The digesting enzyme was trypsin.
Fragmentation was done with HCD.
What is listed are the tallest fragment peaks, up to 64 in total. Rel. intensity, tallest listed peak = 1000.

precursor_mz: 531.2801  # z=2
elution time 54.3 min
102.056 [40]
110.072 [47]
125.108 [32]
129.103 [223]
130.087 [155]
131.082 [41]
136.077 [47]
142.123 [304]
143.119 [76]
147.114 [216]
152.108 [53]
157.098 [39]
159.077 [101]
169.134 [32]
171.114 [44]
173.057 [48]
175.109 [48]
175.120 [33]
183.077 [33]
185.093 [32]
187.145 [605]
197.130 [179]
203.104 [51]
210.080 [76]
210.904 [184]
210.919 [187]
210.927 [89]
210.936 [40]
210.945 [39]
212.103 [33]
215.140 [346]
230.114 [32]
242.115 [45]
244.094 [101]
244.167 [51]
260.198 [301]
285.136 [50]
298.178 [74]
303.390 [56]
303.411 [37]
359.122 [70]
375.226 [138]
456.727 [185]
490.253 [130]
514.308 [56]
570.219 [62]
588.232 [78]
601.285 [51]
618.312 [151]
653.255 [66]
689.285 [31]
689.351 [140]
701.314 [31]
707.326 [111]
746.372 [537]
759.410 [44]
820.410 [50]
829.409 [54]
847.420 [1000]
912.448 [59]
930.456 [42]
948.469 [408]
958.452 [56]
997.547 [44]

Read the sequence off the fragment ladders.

The precursor, m/z 531.2801 with charge state 2+, has neutral mass 1060.546 Da.

Start at 19.018 (water plus a proton) and follow the y series from the C-terminus:
y1 147.114: +128.096 = K
y2 260.198: +113.084 = L/I
y3 375.226: +115.028 = D
y4 490.253: +115.027 = D
y5 618.312: +128.059 = Q
y6 689.351: +71.039 = A
y7 746.372: +57.021 = G
y8 847.420: +101.048 = T
y9 948.469: +101.049 = T
Remaining mass between the last y ion and MH+: 113.08 = L/I

The peptide comes out as ITTGAQDDLK, calculated mass 1060.540 Da. The ladders do not distinguish L from I.

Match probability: 0.99
Interpreted peaks: 847.420 -> y8+; 187.145 -> a2+; 746.372 -> y7+; 948.469 -> y9+; 215.140 -> b2+; 260.198 -> y2+; 129.103 -> y1-H2O+; 147.114 -> y1+; 197.130 -> b2-H2O+; 130.087 -> y1-NH3+; 618.312 -> y5+; 689.351 -> y6+; 375.226 -> y3+; 490.253 -> y4+; 159.077 -> int(TG); 244.094 -> int(QD); 298.178 -> b3-H2O+; 359.122 -> int(QDD); 829.409 -> y8-H2O+; 203.104 -> int(TT); 601.285 -> y5-NH3+; 175.109 -> int(TT-CO); 930.456 -> y9-H2O+; 131.082 -> int(TG-CO); 212.103 -> int(TGA-H2O); 230.114 -> int(TGA); 185.093 -> int(TT-H2O)